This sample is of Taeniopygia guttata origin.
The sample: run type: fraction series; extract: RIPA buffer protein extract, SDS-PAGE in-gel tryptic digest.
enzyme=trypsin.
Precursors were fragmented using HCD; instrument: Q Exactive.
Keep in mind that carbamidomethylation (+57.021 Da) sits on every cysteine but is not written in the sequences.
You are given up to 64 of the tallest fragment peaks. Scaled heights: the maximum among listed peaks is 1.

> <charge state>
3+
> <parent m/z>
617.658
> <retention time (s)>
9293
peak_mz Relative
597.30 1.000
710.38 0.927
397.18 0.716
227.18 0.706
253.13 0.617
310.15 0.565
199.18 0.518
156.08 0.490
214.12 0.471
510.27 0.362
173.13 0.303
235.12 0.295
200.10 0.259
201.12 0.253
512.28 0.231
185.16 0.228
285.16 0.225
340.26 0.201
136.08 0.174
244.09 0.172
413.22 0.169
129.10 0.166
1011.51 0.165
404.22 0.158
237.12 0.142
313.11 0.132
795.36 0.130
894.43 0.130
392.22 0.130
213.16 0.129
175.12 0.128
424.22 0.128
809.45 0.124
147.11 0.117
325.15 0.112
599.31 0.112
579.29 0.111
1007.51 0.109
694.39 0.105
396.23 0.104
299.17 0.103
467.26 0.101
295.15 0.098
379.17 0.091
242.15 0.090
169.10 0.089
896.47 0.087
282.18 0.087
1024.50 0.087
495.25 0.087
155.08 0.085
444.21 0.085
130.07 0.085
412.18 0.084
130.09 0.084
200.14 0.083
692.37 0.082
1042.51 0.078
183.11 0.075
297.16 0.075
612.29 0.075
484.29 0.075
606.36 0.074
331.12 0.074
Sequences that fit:
#1 GGVAQVSIQDSVISLSGPH	0.99
Chemical formula: C79H131N23O28 | Intensity explained: 69% | Bonds covered: 14 of 18 | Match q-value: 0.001
Identified fragments: 155.08 internal GP, 156.08 y1, 173.13 internal SI-CO, 183.11 internal SI-H2O, 185.16 internal VI-CO, 200.10 internal AQ, 201.12 internal SI, 213.16 internal VI, 214.12 b3, 235.12 y2-H2O, 242.15 internal IQ, 244.09 internal QD, 253.13 y2, 285.16 b4, 299.17 internal VAQ, 310.15 y3, 313.11 internal QDS-H2O, 331.12 internal QDS, 379.17 y4-H2O, 397.18 y4, 413.22 b5, 444.21 internal SIQD, 484.29 a6, 495.25 b6-NH3, 510.27 y5, 512.28 b6, 579.29 y6-H2O, 597.30 y6, 599.31 b7, 692.37 y7-H2O, 694.39 b8-H2O, 710.38 y7, 809.45 y8, 1011.51 y10, 1024.50 b11-H2O, 1042.51 b11